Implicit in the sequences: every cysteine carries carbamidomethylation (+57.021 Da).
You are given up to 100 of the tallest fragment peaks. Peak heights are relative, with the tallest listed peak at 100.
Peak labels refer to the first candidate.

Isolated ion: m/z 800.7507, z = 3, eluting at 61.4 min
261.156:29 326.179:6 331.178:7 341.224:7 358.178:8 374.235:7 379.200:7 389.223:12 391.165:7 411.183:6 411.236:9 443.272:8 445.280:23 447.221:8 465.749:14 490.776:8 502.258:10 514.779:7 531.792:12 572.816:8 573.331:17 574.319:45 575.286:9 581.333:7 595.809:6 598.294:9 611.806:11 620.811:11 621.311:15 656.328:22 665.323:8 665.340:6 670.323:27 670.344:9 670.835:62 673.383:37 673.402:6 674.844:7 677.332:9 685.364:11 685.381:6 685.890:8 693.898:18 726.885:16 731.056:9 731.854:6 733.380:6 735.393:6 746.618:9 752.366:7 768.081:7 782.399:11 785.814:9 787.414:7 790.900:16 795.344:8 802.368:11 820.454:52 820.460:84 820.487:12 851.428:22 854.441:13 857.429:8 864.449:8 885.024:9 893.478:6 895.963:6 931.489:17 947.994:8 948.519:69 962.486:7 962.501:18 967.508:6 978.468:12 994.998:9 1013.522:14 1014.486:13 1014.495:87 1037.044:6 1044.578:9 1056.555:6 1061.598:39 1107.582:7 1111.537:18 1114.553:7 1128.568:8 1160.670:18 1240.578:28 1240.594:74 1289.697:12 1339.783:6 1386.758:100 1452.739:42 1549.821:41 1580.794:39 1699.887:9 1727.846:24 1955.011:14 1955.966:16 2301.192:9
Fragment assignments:
261.156	y_2
374.235	y_3
445.280	y_4
574.319	y_5
673.383	y_6
820.454	y_7
948.519	y_8
1061.598	y_9
1160.670	y_10
1289.697	y_11
1386.758	y_12
693.898	y_12²⁺
1549.821	y_13
1107.582	y_18²⁺
2301.192	y_19
851.428	b_7
1014.495	b_8
1111.537	b_9
1240.594	b_10
670.323	b_11²⁺
1452.739	b_12
726.885	b_12²⁺
1580.794	b_13
790.900	b_13²⁺
1727.846	b_14
864.449	b_14²⁺
1955.966	b_16
931.489	y_8-NH3
465.749	y_8-H2O²⁺
1044.578	y_9-NH3
685.364	y_12-NH3²⁺
782.399	b_13-NH3²⁺
379.200	int(SYK)
447.221	int(FVEA)
Peptide candidates:
- VSYKPFEYPEVLQFVEAINK [high, 99%]
Modified residues: none; Calculated mass: 2399.2413 Da; Error: -4.6 ppm; Matched intensity: 57%; Bond coverage: 14 of 19; From protein: ribonucleoside-diphosphate reductase (D1631_06780, A0A3M7LAS4); Species: Chryseobacterium nematophagum; Order taken from the database: Y3-E7, N19-K20

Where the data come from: The sample was sourced from Chryseobacterium nematophagum. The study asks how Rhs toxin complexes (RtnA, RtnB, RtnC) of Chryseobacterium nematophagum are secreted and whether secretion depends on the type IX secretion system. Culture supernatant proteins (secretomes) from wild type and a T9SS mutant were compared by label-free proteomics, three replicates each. Conditions of this sample: material: culture supernatant (secreted proteins); genotype: wild type; time: overnight culture; extract: TCA precipitation. The peptides come from proteins digested with trypsin. Data were collected on timsTOF HT.